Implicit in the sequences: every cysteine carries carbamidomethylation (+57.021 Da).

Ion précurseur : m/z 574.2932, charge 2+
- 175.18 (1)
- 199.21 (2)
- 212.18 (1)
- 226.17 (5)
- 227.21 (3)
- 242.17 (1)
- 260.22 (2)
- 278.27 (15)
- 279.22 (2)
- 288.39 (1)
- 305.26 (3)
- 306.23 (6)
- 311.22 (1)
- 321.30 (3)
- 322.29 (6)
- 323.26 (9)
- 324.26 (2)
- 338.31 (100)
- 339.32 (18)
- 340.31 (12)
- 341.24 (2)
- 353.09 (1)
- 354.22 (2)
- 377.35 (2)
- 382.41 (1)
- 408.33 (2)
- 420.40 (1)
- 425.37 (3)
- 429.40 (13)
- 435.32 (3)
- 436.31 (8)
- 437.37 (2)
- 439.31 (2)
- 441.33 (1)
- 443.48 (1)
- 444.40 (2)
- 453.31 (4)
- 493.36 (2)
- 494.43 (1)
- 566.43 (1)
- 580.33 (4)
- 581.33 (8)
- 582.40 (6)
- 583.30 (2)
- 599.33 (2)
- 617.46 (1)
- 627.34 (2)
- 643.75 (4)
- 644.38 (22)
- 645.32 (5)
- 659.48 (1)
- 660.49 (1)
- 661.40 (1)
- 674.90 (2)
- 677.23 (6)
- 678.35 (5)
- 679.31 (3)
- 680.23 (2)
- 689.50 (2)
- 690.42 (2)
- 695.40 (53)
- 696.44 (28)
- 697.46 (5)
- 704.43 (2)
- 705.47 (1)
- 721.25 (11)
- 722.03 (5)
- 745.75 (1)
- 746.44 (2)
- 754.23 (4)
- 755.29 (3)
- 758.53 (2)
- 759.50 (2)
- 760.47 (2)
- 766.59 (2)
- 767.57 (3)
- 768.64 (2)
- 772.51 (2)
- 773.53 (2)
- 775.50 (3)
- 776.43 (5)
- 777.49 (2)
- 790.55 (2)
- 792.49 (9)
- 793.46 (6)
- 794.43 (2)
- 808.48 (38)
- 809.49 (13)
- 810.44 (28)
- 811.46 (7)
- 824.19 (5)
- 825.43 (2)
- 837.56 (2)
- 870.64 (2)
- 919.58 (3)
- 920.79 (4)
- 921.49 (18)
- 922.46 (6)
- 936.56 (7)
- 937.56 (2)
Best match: NPQIEIDYR
Confidence: 99%
Modified residues: none
Theoretical neutral mass: 1146.5669 Da
Error: +4.3 ppm
Bond coverage: 5 of 8
Protein match: Hydroxymethylbilane synthase (hemC, Q6MHU0)
Position in protein: 28-36
Protein's organism: Bdellovibrio bacteriovorus
Precursor neutral mass: 1146.572 Da
Ion assignments:
| m/z | ion |
|---|---|
| 321.30 | y2-NH3 |
| 322.29 | b3-H2O |
| 323.26 | b3-NH3 |
| 338.31 | y2 |
| 436.31 | b4-NH3 |
| 437.37 | b4-NH3 M+1 |
| 582.40 | b5 |
| 583.30 | b5 M+1 |
| 695.40 | y5 |
| 696.44 | y5 M+1 |
| 792.49 | b7-H2O |
| 808.48 | y6 |
| 809.49 | y6 M+1 |
| 810.44 | b7 |
| 811.46 | b7 M+1 |
| 919.58 | y7-NH3 |
| 936.56 | y7 |
| 937.56 | y7 M+1 |

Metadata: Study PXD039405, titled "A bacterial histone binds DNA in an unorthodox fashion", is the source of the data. Sample details: organism: Bdellovibrio bacteriovorus; material: cells; extract: sucrose gradient top fraction (soluble cytosolic proteins); method: LTQ Orbitrap Velos, CID, 120 min stepped gradient. Protease: trypsin. MS/MS fragmentation: CID. MS2 resolution: low (0.5 m/z tolerance).